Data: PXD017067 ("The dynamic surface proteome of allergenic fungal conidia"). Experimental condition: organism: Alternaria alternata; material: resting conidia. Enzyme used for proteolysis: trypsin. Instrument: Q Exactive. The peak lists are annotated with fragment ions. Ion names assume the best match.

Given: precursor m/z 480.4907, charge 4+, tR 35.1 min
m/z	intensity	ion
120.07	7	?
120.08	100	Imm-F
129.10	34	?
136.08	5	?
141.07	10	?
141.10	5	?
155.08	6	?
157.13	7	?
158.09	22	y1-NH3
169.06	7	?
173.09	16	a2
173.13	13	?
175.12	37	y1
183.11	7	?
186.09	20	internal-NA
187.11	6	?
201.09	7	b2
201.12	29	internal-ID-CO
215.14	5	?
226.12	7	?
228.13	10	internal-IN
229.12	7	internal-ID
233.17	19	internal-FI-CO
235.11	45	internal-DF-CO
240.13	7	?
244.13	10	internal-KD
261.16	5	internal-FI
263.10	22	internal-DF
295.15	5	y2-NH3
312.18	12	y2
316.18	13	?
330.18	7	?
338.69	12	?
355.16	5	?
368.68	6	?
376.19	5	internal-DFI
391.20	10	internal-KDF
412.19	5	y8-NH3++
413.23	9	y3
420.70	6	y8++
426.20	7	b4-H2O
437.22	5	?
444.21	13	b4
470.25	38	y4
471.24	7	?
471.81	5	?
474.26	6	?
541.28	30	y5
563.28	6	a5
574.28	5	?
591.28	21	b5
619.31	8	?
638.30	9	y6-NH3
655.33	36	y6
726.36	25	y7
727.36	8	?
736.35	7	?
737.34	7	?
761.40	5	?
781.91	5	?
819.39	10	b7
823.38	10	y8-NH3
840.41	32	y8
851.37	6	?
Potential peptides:
1. AEKDFIDFINANAGTHR - 99%
Modified residues: none; Precursor mass error: +0.2 ppm; Matched intensity: 73%; Bonds covered: 12 of 16; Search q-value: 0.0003; Neutral mass: 1917.934 Da; Order not shown by the fragments: A1-E2, K3-D4, I6-D7, F8-I9